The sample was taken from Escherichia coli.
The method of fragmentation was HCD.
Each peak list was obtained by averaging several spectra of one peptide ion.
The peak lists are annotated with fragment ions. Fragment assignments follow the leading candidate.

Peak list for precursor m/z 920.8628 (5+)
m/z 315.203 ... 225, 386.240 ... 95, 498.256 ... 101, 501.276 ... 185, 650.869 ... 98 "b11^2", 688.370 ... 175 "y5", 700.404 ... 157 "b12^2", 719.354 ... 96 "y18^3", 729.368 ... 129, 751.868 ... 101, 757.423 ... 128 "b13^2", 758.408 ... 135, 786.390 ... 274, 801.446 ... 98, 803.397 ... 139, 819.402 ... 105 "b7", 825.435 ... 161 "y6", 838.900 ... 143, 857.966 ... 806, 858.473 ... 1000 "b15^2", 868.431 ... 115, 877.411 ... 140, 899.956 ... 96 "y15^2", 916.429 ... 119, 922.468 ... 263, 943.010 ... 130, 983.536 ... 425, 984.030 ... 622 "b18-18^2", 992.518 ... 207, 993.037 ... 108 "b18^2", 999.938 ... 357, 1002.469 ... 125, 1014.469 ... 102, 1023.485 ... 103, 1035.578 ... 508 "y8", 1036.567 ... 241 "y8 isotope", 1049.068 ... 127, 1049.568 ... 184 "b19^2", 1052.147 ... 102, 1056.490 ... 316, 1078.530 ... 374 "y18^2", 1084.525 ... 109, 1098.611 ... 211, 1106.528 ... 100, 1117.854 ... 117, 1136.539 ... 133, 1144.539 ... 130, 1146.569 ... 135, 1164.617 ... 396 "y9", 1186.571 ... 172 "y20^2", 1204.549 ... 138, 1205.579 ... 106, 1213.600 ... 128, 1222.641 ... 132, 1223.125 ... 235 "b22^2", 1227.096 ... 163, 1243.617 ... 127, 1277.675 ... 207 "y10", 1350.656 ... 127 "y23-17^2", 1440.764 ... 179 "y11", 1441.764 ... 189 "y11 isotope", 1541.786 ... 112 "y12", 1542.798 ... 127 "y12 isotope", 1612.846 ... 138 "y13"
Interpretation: ALREEGYRVILVNSN(+0.98)PATIMTDPEMADATYIEPIHWEVVR [toss-up, 60%]; else ALREEGYRVILVN(+0.98)SNPATIMTDPEMADATYIEPIHWEVVR [long shot, 30%]